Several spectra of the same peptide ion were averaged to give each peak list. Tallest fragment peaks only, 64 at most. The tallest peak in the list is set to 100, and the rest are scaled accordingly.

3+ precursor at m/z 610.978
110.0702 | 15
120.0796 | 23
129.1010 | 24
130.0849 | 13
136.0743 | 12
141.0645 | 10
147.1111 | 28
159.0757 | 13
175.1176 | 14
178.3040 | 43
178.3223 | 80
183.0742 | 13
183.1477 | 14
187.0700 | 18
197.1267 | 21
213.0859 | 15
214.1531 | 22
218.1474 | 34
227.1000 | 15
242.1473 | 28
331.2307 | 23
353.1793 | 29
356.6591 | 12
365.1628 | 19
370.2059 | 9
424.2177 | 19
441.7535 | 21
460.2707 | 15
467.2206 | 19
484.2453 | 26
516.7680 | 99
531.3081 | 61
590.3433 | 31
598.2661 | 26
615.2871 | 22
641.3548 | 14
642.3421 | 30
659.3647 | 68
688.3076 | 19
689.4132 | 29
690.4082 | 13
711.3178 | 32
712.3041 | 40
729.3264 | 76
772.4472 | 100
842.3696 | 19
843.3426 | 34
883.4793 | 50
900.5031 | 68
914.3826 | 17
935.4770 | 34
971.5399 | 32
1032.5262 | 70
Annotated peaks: y1+ +K (147.1111) | y2+ +A (218.1474) | y3+ +I (331.2307) | y4+ +E (460.2707) | y5+ +A (531.3081) | y6+ +Q (659.3647) | y7+ +L (772.4472) | y8+ +Q (900.5031) | y9+ +A (971.5399) | b2+ +QL (242.1473) | b3+ +Q (370.2059) | b4+ +N (484.2453) | b5+ +M (615.2871) | b6+ +N (729.3264) | y1-H2O+ (129.1010) | y1-NH3+ (130.0849) | y6-H2O+ (641.3548) | y6-NH3+ (642.3421) | y8-NH3+ (883.4793) | y8-H2O++ (441.7535) | b3-NH3+ (353.1793) | b4-NH3+ (467.2206) | b6-H2O+ (711.3178) | b6-NH3+ (712.3041) | b7-NH3+ (843.3426) | b8-NH3+ (914.3826) | a2+ (214.1531)
Interpretation: QLQNMNMAQLQAEIAK
Assignment confidence: 99%
Mods: none
Molecular formula: C76H131N23O25S2
Calculated mass: 1829.9128 Da
Protein: 3-demethoxyubiquinol 3-hydroxylase (ubiF, P75728)

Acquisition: This one is from Escherichia coli. Fragment ions were generated by HCD.